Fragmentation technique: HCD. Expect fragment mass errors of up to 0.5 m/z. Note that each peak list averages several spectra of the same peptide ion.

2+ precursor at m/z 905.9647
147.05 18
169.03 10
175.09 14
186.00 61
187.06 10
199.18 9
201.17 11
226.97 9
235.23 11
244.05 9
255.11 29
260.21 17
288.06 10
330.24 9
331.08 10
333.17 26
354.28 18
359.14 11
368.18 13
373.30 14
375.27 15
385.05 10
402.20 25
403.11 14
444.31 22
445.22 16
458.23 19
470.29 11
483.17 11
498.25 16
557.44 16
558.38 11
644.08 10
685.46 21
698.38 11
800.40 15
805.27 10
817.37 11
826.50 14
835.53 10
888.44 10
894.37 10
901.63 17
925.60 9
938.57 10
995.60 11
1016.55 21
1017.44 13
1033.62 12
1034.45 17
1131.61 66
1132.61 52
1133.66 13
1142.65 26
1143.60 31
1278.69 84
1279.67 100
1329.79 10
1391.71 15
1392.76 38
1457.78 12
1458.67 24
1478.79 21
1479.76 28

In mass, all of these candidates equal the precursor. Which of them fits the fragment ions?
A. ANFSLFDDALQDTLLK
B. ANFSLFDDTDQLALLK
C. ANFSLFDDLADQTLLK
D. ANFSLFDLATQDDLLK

B, which is ANFSLFDDTDQLALLK. Matched fragment ions of the b and y series: 11 for A, 15 for B, 11 for C and 10 for D.

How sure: very strong
Peaks accounted for: 147.05 is y(1) | 260.21 is y(2) | 373.30 is y(3) | 444.31 is y(4) | 557.44 is y(5) | 685.46 is y(6) | 800.40 is y(7) | 901.63 is y(8) | 1016.55 is y(9) | 1131.61 is y(10) | 1278.69 is y(11) | 1391.71 is y(12) | 1478.79 is y(13) | 186.00 is b(2) | 333.17 is b(3) | 169.03 is b(2)-NH3 | 402.20 is b(4)-H2O | 1017.44 is y(9)+i | 1132.61 is y(10)+i